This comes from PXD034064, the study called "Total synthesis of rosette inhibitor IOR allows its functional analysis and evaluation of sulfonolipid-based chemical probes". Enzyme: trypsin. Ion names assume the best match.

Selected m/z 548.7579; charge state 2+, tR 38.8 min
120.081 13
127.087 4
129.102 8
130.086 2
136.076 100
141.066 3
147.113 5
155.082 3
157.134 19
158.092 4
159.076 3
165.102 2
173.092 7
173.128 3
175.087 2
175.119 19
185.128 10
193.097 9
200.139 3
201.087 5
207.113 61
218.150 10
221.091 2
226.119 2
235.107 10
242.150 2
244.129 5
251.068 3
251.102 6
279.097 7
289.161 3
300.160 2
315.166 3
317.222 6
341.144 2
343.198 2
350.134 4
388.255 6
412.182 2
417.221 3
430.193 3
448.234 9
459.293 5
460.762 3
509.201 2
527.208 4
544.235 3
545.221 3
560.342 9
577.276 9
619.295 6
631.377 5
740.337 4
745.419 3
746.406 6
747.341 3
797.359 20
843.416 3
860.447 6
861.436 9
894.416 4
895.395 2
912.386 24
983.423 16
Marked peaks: 136.076 immonium Y; 157.134 a2; 158.092 y1-NH3; 175.119 y1; 185.128 b2; 193.097 internal GY-CO; 221.091 internal GY; 350.134 internal GYE; 448.234 y4; 577.276 y5; 740.337 y6; 797.359 y7; 912.386 y8; 983.423 y9
Best candidate: IADGYEMAAR
Estimated confidence: 99%
Modifications: none | Calculated monoisotopic mass: 1095.5019 Da | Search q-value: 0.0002 | Organism: Salpingoeca rosetta